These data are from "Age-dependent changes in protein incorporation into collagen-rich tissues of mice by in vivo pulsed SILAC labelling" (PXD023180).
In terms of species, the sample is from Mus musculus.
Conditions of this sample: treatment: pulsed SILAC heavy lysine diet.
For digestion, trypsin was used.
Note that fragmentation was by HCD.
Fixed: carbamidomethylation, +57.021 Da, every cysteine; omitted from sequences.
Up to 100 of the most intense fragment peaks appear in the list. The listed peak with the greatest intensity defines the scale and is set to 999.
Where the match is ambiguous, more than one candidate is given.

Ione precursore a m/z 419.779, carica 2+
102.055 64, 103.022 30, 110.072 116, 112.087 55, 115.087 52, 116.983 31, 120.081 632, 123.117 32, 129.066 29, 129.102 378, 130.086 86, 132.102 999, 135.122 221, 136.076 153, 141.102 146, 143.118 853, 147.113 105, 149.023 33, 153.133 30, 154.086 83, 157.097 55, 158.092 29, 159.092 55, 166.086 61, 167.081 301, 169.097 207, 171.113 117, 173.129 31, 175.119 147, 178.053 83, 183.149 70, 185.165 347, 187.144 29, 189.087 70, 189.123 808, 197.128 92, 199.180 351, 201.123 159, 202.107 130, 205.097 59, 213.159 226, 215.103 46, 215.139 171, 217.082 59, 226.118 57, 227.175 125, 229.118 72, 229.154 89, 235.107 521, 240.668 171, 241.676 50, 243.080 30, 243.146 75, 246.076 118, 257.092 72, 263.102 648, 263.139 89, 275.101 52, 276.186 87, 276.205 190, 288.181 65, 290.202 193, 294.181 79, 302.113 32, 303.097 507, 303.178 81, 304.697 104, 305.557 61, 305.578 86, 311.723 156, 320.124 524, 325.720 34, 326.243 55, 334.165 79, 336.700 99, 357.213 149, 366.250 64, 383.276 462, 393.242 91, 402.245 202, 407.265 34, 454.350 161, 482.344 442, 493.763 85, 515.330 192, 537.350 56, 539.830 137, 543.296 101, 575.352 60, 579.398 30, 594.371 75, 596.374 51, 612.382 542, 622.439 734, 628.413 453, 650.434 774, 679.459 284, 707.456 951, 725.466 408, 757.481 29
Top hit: LLRVPAGL
ID confidence: 99%
Matched intensity: 41%
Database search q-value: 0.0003
Source protein: Decorin (Dcn, P28654)
Position in protein: 276-283
Taxon: Mus musculus
Precursor neutral mass: 837.543 Da
Specificity: one end was not made by the enzyme
Residues the ladder does not order: none
Fragment matches: 132.102: y1 | 707.456: b7 | 189.123: y2 | 650.434: b6 | 622.439: a6 | 612.382: y6 | 383.276: b3 | 482.344: b4 | 725.466: y7 | 199.180: a2 | 679.459: a7 | 290.202: b5 2+ | 454.350: a4 | 357.213: y4 | 227.175: b2 | 171.113: y2-H2O | 366.250: b3-NH3 | 226.118: int(PAG) | 112.087: immonium R-NH3 | 241.676: b4 2+ | 325.720: b6 2+ | 579.398: b5